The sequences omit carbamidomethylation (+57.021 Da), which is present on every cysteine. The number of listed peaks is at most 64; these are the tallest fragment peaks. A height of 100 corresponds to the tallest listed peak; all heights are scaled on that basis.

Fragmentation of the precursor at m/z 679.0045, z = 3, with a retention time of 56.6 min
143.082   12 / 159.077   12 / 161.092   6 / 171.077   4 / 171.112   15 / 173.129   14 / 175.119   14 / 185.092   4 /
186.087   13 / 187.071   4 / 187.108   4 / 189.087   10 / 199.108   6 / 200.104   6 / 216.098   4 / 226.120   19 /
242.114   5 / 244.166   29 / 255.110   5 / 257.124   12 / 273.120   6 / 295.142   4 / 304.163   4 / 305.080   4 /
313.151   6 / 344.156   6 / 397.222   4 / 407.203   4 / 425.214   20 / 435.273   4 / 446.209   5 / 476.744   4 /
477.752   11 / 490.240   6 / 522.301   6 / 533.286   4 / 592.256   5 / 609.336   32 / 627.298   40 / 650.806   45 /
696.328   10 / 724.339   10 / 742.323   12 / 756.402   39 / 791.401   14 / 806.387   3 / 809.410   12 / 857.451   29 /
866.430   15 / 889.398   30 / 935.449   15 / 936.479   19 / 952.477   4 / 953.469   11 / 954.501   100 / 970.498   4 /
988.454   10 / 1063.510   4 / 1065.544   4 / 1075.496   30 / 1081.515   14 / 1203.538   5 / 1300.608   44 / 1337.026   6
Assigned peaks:
internal LG	171.112
a2	173.129
y1	175.119
internal PS	185.092
internal PT	199.108
internal SQ	216.098
internal QP	226.120
internal GSQ-H2O	255.110
internal GSQ	273.120
internal SQP	313.151
b4-H2O	407.203
b4	425.214
y3	435.273
y8^2	477.752
y4	522.301
y5	609.336
b7	696.328
y6	756.402
b8-H2O	791.401
b8	809.410
y7	857.451
b9	866.430
b10-H2O	935.449
y8-H2O	936.479
b10	953.469
y8	954.501
b11-H2O	1063.510
y9-NH3	1065.544
b11	1081.515
Peptide call: SLSHPSSLGSQPTFSSLFR
Assignment confidence: probable
Formula: C90H139N25O29 | Calculated mass: 2034.0171 Da | Precursor mass error: -12.5 ppm | Bonds covered: 12 of 18 | Taxon: Sordaria macrospora | Measured neutral mass: 2033.992 Da | Order taken from the database: S1-H4, P5-S7, L17-F18

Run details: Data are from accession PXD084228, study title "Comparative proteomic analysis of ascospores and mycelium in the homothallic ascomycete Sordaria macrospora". The sample is from Sordaria macrospora. The sample: genotype: wild type; medium: SWG medium. Enzyme: trypsin. The mass spectrometer used was Q Exactive HF, with HCD as the fragmentation method.